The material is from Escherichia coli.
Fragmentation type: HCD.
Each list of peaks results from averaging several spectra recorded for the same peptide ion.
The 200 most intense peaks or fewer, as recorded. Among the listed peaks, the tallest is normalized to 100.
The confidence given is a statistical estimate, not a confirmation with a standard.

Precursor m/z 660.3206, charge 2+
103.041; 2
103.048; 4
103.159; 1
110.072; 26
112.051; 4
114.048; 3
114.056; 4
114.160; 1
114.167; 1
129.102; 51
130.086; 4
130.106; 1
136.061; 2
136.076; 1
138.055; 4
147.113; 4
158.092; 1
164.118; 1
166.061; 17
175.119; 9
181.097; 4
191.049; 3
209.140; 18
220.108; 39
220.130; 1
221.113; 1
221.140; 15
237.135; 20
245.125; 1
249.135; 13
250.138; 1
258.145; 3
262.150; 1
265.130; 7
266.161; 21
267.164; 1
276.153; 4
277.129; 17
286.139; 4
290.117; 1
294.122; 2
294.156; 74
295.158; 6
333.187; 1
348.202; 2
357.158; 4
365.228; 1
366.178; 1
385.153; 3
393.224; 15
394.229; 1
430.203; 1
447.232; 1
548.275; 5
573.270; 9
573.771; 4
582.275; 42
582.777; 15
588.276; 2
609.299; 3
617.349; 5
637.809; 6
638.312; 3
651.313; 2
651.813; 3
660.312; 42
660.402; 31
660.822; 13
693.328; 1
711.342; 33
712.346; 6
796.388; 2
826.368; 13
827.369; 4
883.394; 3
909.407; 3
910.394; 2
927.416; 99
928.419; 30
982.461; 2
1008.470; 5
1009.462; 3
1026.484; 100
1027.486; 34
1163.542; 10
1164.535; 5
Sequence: (cam)-VHVTDYTNASR, probability 0.98
Elemental formula: C55H86N18O20; Calculated monoisotopic mass: 1318.6266 Da; Share of listed intensity explained: 76%; Bonds covered: 10 of 10
Fragment annotation: 110.07 is imm. H | 129.10 is a_1+ | 130.11 is a_1+ M+1 | 136.08 is imm. Y | 158.09 is y_1-NH3+ | 175.12 is y_1+ | 209.14 is int. HV-CO | 237.14 is int. HV | 245.13 is y_2-NH3+ | 262.15 is y_2+ | 266.16 is a_2+ | 267.16 is a_2+ M+1 | 294.16 is b_2+ | 295.16 is b_2+ M+1 | 333.19 is y_3+ | 365.23 is a_3+ | 393.22 is b_3+ | 394.23 is b_3+ M+1 | 430.20 is y_4-NH3+ | 447.23 is y_4+ | 548.28 is y_5+ | 573.27 is b_10++ | 573.77 is b_10++ M+1 | 582.28 is y_10++ | 582.78 is y_10++ M+1 | 609.30 is b_5+ | 651.31 is precursor-H2O++ | 651.81 is precursor-NH3++ | 660.31 is precursor++ | 660.82 is precursor++ M+1 | 693.33 is y_6-H2O+ | 711.34 is y_6+ | 712.35 is y_6+ M+1 | 826.37 is y_7+ | 827.37 is y_7+ M+1 | 909.41 is y_8-H2O+ | 910.39 is y_8-NH3+ | 927.42 is y_8+ | 928.42 is y_8+ M+1 | 1008.47 is y_9-H2O+ | 1009.46 is y_9-H2O+ M+1 | 1026.48 is y_9+ | 1027.49 is y_9+ M+1 | 1163.54 is y_10+ | 1164.54 is y_10+ M+1